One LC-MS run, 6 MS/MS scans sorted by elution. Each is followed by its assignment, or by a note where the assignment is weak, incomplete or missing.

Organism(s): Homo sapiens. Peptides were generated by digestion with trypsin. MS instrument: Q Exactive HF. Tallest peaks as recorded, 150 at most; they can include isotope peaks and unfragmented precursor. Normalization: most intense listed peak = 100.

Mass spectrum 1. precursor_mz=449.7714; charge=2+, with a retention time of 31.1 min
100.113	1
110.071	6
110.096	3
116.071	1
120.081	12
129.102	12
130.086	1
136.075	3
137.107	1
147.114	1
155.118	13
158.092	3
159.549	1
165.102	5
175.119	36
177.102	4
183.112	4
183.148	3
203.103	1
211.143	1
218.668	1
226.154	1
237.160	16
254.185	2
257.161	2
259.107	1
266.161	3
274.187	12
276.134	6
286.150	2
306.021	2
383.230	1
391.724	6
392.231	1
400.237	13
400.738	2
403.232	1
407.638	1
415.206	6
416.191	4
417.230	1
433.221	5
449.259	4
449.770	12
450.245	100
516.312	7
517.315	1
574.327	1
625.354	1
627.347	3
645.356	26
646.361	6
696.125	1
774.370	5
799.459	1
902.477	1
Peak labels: nothing assigned
Rank 1: not identified

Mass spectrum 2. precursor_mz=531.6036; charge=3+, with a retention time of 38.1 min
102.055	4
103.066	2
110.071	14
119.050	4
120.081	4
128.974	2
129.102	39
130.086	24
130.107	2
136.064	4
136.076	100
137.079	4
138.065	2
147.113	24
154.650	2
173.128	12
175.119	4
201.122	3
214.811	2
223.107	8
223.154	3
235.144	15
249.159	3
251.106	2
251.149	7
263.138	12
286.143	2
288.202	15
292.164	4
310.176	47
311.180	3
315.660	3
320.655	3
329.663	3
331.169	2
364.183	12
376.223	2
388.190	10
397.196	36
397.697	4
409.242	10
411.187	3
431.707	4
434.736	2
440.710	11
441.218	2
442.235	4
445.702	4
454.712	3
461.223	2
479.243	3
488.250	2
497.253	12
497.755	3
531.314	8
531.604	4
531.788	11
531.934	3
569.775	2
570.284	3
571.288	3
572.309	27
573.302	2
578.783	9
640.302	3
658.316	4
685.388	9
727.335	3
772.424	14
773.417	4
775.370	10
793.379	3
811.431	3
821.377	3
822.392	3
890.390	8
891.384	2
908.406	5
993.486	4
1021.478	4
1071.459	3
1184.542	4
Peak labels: 147.11: y1, 310.18: y2, 409.24: y3, 572.31: y4, 685.39: y5, 772.42: y6, 442.24: b3, 571.29: b4, 286.14: b4(2+), 658.32: b5, 329.66: b5(2+), 821.38: b6, 411.19: b6(2+), 908.41: b7, 454.71: b7(2+), 1021.48: b8, 1184.54: b9, 129.10: y1-18, 130.09: y1-17, 292.16: y2-18, 640.30: b5-18, 320.66: b5-18(2+), 890.39: b7-18, 445.70: b7-18(2+), 793.38: a6, 531.60: prec(3+), 173.13: internal SI-28, 201.12: internal SI, 235.14: internal YV-28, 263.14: internal YV, 364.18: internal YSI, 376.22: internal IYV, 102.06: E immonium, 136.08: Y immonium, 130.11: y1-18+i, 137.08: Y immonium+i, 311.18: y2+i, 531.93: prec(3+)+i
Rank 1: GRK(+100.02)ESYSIYVYK - strong
Cleavages seen: 9 of 11 | Taxon: Homo sapiens

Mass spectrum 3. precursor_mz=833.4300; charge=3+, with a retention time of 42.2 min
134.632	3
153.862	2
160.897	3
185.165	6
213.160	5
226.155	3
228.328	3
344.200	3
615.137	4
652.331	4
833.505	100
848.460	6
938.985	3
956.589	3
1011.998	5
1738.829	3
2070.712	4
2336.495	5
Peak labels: 652.33: y6, 848.46: y8, 1012.00: y19(2+), 213.16: b2, 344.20: b3, 185.17: a2, 226.16: internal PK
Rank 1: LVMMFEGKANESSPKPVGPPPER with an M+1 precursor - weak

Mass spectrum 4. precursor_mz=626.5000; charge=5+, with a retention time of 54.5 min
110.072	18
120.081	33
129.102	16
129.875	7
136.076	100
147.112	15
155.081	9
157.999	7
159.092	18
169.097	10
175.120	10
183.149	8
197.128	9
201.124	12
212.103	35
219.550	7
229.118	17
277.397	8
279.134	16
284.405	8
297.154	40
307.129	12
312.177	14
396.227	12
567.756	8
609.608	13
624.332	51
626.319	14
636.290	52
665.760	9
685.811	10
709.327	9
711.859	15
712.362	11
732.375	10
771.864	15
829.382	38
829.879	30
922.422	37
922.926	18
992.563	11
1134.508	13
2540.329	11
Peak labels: 175.12: y1, 312.18: y2, 732.38: y5, 1134.51: y9, 567.76: y9(2+), 636.29: y10(2+), 771.86: y13(2+), 829.38: y14(2+), 922.42: y15(2+), 709.33: y18(3+), 229.12: b2, 624.33: b6, 201.12: a2, 155.08: internal GP, 169.10: internal PA, 212.10: internal PN, 297.15: internal PAQ, 110.07: H immonium, 136.08: Y immonium, 159.09: W immonium, 829.88: y14(2+)+i, 922.93: y15(2+)+i
Rank 1: LDPAQVYASGPNAWDTAVHDASEEYKHR with an M+1 precursor - strong
Cleavages seen: 11 of 27 | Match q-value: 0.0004 | Taxon: Homo sapiens

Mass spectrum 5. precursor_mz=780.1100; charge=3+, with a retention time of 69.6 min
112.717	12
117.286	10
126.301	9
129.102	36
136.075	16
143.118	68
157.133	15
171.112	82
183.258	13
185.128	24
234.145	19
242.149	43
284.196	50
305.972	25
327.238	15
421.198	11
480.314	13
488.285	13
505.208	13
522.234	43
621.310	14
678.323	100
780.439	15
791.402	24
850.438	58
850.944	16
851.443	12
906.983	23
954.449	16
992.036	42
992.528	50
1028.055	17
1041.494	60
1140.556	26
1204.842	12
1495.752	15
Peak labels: 234.15: y2, 522.23: y4, 621.31: y5, 678.32: y6, 791.40: y7, 1041.49: y9, 1140.56: y10, 850.44: y16(2+), 906.98: y17(2+), 992.04: y19(2+), 171.11: b2, 284.20: b3, 129.10: y1-18, 505.21: y4-17, 143.12: a2, 157.13: internal AL-28, 185.13: internal AL, 242.15: internal LAG, 136.08: Y immonium, 850.94: y16(2+)+i, 851.44: y16(2+)+2i
Rank 1: VALAGLLGFGLGKVSYIGVC(+57.02)QSK with an M+1 precursor - very strong
Cleavages seen: 12 of 22 | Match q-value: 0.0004 | Taxon: Homo sapiens

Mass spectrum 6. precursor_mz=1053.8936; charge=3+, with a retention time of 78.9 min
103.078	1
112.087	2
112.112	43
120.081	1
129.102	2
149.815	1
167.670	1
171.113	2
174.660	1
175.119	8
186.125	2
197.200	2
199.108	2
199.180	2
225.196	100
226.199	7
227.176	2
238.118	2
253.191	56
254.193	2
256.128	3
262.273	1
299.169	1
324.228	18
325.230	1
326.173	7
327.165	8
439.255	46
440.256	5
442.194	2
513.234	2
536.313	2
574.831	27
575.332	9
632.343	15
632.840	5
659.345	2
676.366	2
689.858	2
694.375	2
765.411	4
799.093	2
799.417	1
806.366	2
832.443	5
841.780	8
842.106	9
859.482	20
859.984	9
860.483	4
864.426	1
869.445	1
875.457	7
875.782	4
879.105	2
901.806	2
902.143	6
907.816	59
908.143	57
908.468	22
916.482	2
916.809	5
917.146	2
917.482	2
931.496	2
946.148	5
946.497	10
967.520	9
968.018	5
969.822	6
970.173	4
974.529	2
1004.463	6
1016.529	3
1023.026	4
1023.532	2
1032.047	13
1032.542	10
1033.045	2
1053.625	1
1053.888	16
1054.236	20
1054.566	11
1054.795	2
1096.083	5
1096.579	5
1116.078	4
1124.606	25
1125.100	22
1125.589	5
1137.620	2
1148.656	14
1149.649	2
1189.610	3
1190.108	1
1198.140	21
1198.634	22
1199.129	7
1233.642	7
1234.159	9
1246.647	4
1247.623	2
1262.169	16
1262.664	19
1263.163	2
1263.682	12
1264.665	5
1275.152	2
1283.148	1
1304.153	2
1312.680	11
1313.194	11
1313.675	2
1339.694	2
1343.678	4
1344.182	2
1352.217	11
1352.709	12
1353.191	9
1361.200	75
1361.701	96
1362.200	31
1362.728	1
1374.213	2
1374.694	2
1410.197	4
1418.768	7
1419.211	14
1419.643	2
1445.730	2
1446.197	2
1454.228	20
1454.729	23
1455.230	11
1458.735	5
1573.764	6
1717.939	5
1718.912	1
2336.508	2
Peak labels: 175.12: y1, 1148.66: y10, 574.83: y10(2+), 632.34: y11(2+), 689.86: y12(2+), 1717.94: y15, 859.48: y15(2+), 967.52: y17(2+), 1032.05: y18(2+), 1096.08: y19(2+), 1124.61: y20(2+), 1198.14: y21(2+), 1233.64: y22(2+), 1262.17: y23(2+), 1312.68: y24(2+), 1361.20: y25(2+), 946.15: y26(3+), 1454.23: y27(2+), 253.19: b2, 324.23: b3, 439.26: b4, 536.31: b5, 694.38: b7, 765.41: b8, 832.44: y7-17, 931.50: y8-17, 1246.65: y11-17, 1023.03: y18-18(2+), 1116.08: y20-17(2+), 1189.61: y21-17(2+), 1304.15: y24-17(2+), 1352.22: y25-18(2+), 1410.20: y26-17(2+), 1445.73: y27-17(2+), 676.37: b7-18, 112.11: a1, 225.20: a2, 1053.89: prec(3+), 171.11: internal PT-28, 186.13: internal GK, 199.11: internal PT, 199.18: internal LL-28, 227.18: internal LL, 238.12: internal PTG-18, 256.13: internal PTG, 327.17: internal PTGA, 112.09: R-17 immonium, 120.08: F immonium, 226.20: a2+i, 254.19: b2+i, 325.23: b3+i, 440.26: b4+i, 575.33: y10(2+)+i, 632.84: y11(2+)+i, 859.98: y15(2+)+i, 860.48: y15(2+)+2i, 968.02: y17(2+)+i, 1023.53: y18-18(2+)+i, 1032.54: y18(2+)+i, 1033.05: y18(2+)+2i, 1096.58: y19(2+)+i, 1125.10: y20(2+)+i, 1149.65: y10+i, 1190.11: y21-17(2+)+i, 1198.63: y21(2+)+i, 1199.13: y21(2+)+2i, 1262.66: y23(2+)+i, 1263.16: y23(2+)+2i, 1352.71: y25-18(2+)+i, 1361.70: y25(2+)+i, 1362.20: y25(2+)+2i, 1454.73: y27(2+)+i, 1455.23: y27(2+)+2i
Rank 1: (+26.02)-LLADPTGAFGKETDLLLDDSLVSIFGNRR - strong
Cleavages seen: 16 of 28 | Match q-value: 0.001 | Taxon: Homo sapiens